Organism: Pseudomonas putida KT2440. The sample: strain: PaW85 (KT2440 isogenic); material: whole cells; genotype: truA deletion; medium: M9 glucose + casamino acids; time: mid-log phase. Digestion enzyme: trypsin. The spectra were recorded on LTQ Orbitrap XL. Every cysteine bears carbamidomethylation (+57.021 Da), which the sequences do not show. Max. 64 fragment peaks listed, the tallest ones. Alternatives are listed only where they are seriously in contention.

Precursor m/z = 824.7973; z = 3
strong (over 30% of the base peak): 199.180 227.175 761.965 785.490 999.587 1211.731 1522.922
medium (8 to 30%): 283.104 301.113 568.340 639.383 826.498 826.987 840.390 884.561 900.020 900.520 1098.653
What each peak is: y8 = 785.490, y9 = 884.561, y10 = 999.587, y11 = 1098.653, y12 = 1211.731, y15 = 1522.922, y15^2+ = 761.965, y17^2+ = 900.020, b2 = 227.175, a2 = 199.180, int. EGN-H2O = 283.104, int. EGN = 301.113, y17^2+ isotope = 900.520
Peptide call: LIEGNFFEPTILVDVPKTAAVAK - possible, 45%; IIEGNFFEPTILVDVPKTAAVAK - possible, 45%
These differ only by I and L, which have the same mass.
Measured neutral mass: 2471.370 Da